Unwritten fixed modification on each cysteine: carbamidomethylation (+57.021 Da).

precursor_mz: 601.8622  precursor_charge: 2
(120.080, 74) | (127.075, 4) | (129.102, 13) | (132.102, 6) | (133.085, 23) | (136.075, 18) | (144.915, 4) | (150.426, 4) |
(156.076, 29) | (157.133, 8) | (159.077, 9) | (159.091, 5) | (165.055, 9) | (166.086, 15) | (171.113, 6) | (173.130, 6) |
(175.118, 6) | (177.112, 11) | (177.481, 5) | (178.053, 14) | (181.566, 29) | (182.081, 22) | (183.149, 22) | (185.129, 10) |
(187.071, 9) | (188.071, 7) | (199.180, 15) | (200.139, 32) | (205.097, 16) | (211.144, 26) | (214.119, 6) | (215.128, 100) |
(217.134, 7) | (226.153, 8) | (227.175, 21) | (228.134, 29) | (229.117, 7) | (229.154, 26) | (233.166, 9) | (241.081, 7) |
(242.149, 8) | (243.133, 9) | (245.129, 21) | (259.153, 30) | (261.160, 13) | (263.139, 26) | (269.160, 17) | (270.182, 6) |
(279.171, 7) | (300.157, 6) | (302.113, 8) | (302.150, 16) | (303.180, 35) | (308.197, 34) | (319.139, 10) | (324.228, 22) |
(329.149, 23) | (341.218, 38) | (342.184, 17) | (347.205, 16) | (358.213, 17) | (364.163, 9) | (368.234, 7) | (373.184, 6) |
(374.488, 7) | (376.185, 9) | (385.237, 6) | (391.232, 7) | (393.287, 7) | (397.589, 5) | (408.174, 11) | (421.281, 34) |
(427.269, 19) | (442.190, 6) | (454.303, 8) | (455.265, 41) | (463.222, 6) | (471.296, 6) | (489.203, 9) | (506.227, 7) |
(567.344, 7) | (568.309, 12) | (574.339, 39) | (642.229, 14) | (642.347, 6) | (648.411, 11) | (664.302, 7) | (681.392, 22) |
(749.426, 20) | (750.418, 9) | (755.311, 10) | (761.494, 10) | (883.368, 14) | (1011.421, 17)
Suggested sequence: NILLPPIIFY, probability 99%
Modified residues: none
Calculated mass: 1201.7111 Da
Precursor mass error: -1.0 ppm
Bond coverage: 7 of 9
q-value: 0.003
From protein: Sodium/hydrogen exchanger 6 (SLC9A6, Q92581)
Position in protein: 185-194
Protein's organism: Homo sapiens
Observed mass: 1201.710 Da
Stretches of unproven order: N1-I2
Marked peaks:
Imm-F	120.080
b_3	341.218
a_2	200.139
b_2	228.134
y_2	329.149
y_1	182.081
y_6	749.426
Imm-Y	136.075
b_6	648.411
b_7	761.494
b_4	454.303

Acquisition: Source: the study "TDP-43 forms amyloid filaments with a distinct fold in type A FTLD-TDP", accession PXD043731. Material from Homo sapiens was analysed. Digestion was done with chymotrypsin. Acquired on Orbitrap Eclipse with HCD.